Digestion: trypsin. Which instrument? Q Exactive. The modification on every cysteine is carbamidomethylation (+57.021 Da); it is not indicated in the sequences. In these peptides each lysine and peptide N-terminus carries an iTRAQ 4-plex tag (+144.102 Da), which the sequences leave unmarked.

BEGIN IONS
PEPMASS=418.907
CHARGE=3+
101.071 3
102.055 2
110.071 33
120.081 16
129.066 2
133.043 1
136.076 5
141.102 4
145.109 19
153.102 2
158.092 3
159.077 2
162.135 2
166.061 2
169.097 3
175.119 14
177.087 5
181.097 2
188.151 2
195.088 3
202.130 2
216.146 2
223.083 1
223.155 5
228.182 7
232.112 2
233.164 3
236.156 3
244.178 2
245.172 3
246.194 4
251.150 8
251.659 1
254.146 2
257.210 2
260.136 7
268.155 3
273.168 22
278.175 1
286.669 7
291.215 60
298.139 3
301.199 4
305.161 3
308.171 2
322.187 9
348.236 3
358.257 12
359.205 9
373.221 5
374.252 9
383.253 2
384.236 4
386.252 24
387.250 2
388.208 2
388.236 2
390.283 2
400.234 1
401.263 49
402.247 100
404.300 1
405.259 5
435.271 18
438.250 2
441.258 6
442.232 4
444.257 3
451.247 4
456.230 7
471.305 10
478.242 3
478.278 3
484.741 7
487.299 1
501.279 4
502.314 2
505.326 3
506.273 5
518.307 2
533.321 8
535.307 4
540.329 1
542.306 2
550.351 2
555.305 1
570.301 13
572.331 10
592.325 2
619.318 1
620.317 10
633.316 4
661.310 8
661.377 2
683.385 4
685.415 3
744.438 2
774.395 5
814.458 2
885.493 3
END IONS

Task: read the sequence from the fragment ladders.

Given a precursor m/z of 418.907 and a charge of 3+, the neutral mass equals 1253.699 Da.

y series | from C-terminus | start H2O + H+ (19.018):
y1 175.119: +156.101 = R
y2 322.187: +147.068 = F
y3 435.271: +113.084 = L/I
y4 572.331: +137.060 = H
y5 685.415: +113.084 = L/I
y6 814.458: +129.043 = E
y7 885.493: +71.035 = A
Last y -> MH+ (whole peptide): 369.21 = a gap consistent with P + Q, after taking off the terminal +144.10

In the b series, reading runs from the N-terminus and begins at a proton (1.007):
b1 273.168: +272.161 = Q with the terminal +144.10
b3 441.258: +168.090 = a gap consistent with A + P
b4 570.301: +129.043 = E
b5 683.385: +113.084 = L/I

Joining the ladders at b 273.168 and y 885.493: 97.05 = P

So the match is QPAELHLFR, and its mass works out to 1253.700 Da. The ladders do not distinguish L from I.

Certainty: very strong
Annotation:
m/z 101.071: immonium Q
m/z 102.055: immonium E
m/z 110.071: immonium H
m/z 120.081: immonium F
m/z 145.109: cleaved tag
m/z 158.092: y1-NH3
m/z 175.119: y1
m/z 245.172: a1
m/z 273.168: b1
m/z 286.669: y4++
m/z 298.139: int PAE
m/z 305.161: y2-NH3
m/z 322.187: y2
m/z 435.271: y3
m/z 441.258: b3
m/z 542.306: a4
m/z 555.305: y4-NH3
m/z 570.301: b4
m/z 572.331: y4
m/z 683.385: b5
m/z 685.415: y5
m/z 814.458: y6
m/z 885.493: y7